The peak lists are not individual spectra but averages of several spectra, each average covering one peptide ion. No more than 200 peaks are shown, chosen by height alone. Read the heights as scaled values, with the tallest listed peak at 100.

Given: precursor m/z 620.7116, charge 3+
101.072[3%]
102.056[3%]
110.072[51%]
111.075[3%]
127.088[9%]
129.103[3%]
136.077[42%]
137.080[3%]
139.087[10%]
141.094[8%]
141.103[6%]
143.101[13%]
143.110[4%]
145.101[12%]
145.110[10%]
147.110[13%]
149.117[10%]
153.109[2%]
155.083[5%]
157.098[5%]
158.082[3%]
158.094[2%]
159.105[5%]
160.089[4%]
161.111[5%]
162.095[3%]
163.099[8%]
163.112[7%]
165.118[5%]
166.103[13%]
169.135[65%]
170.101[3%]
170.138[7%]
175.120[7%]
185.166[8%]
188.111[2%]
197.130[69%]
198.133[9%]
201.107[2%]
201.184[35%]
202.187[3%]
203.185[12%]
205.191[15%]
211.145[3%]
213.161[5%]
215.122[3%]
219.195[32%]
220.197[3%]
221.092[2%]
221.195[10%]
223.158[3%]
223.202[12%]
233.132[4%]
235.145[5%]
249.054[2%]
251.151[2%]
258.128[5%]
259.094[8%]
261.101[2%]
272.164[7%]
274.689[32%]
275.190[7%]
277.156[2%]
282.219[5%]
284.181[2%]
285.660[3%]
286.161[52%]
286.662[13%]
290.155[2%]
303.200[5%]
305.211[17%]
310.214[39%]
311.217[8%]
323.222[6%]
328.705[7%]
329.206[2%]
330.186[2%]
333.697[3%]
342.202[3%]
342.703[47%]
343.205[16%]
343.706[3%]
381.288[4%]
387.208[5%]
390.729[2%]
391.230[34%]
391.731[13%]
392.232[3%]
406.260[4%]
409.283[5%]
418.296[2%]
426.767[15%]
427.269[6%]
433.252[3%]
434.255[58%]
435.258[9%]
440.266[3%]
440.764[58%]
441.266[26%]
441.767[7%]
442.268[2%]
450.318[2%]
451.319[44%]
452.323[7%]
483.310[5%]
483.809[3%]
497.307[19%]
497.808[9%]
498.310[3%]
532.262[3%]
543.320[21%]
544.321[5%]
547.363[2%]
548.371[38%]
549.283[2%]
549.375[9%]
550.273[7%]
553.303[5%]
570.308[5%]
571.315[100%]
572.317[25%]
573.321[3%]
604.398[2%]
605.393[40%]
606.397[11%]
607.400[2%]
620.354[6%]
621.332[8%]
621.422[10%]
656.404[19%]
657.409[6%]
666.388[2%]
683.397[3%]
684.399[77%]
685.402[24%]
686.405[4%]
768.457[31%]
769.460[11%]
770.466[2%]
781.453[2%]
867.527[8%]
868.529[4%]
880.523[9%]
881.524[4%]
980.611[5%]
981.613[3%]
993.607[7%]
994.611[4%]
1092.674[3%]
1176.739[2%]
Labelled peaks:
451.319  y1 +K[iTRAQ8plex]
548.371  y2 +P
274.689  y2(2+)
605.393  y3 +G
303.200  y3(2+)
768.457  y4 +Y
867.527  y5 +V
980.611  y6 +L
1176.739  y8 +PV
434.255  b1 +[iTRAQ8plex]-E
571.315  b2 +H
286.161  b2(2+)
684.399  b3 +I
342.703  b3(2+)
781.453  b4 +P
391.230  b4(2+)
880.523  b5 +V
440.764  b5(2+)
993.607  b6 +L
497.307  b6(2+)
1092.674  b7 +V
553.303  b2-18
277.156  b2-18(2+)
666.388  b3-18
333.697  b3-18(2+)
406.260  a1
543.320  a2
656.404  a3
127.088  internal GP-28
155.083  internal GP
169.135  internal PV-28
185.166  internal VL-28
197.130  internal PV
211.145  internal IP
213.161  internal VL
221.092  internal YG
223.158  internal HI-28
251.151  internal HI
310.214  internal IPV
409.283  internal PVLV
433.252  internal LVYG
102.056  imm E
110.072  imm H
136.077  imm Y
305.211  whole tag
111.075  imm H 13C
137.080  imm Y 13C
170.138  internal PV-28 13C
198.133  internal PV 13C
275.190  y2(2+) 13C
286.662  b2(2+) 13C
311.217  internal IPV 13C
343.205  b3(2+) 13C
343.706  b3(2+) 13C2
391.731  b4(2+) 13C
392.232  b4(2+) 13C2
435.258  b1 13C
441.266  b5(2+) 13C
441.767  b5(2+) 13C2
442.268  b5(2+) 13C3
452.323  y1 13C
497.808  b6(2+) 13C
498.310  b6(2+) 13C2
544.321  a2 13C
549.375  y2 13C
572.317  b2 13C
573.321  b2 13C2
606.397  y3 13C
607.400  y3 13C2
657.409  a3 13C
685.402  b3 13C
686.405  b3 13C2
769.460  y4 13C
770.466  y4 13C2
868.529  y5 13C
881.524  b5 13C
981.613  y6 13C
994.611  b6 13C
Leading candidate: [iTRAQ8plex]-EHIPVLVYGPK[iTRAQ8plex] [99%]
Modifications: an iTRAQ 8-plex tag on the N-terminus and an iTRAQ 8-plex tag on K11
Bond coverage: 10 of 10
From protein: Phosphopentomutase (deoB, P0A6K6)

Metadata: Organism(s): Escherichia coli. The spectra were recorded with HCD fragmentation.